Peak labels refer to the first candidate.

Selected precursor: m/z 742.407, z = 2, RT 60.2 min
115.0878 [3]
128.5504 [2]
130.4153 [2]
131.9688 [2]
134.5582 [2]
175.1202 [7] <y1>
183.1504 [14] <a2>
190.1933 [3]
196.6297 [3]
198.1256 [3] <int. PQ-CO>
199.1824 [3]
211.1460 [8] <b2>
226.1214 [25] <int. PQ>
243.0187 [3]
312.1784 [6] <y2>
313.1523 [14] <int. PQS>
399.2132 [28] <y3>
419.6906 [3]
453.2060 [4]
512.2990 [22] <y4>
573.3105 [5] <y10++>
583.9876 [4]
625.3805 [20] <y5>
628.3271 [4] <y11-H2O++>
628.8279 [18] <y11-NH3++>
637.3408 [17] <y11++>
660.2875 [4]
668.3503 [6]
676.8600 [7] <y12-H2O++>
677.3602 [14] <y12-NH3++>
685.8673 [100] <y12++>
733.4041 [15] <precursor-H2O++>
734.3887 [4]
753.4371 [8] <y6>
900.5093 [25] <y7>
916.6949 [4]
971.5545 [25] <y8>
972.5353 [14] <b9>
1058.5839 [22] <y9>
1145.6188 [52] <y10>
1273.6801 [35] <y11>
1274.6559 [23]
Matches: {"LPQSSAFQLLSHR": 0.99}
Modified residues: none
Molecular formula: C66H106N20O19
Calculated monoisotopic mass: 1482.7943 Da
Share of listed intensity explained: 87%
Bond coverage: 12 of 12
From protein: Protein VAC14 homolog (VAC14, Q08AM6)
Residues: 704-716
Residues the ladder does not order: none

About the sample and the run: The sample under study is from Homo sapiens. Fragmentation was done with HCD.